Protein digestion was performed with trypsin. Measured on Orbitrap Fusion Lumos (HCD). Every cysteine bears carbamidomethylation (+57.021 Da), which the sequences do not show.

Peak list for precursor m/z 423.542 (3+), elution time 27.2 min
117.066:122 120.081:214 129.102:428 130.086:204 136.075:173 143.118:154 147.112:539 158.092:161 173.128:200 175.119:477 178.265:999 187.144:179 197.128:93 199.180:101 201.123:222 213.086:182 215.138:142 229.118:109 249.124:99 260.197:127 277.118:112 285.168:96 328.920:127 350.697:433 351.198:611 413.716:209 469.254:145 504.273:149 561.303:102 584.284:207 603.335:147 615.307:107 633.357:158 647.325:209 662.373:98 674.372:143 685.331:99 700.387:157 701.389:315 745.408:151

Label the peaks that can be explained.
  175.119 y(1)
  469.254 y(3)
  285.168 b(2)
  584.284 b(5)
  685.331 b(6)
  158.092 y(1)-17
  120.081 immonium F

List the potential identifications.
RQNGQTDFFR [almost certain, 99%]

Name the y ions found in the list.
y1 and y3.

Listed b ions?
b2, b5 and b6.

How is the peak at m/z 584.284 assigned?
m/z 584.284 is b(5): the first 5 residues (RQNGQ), charge 1+.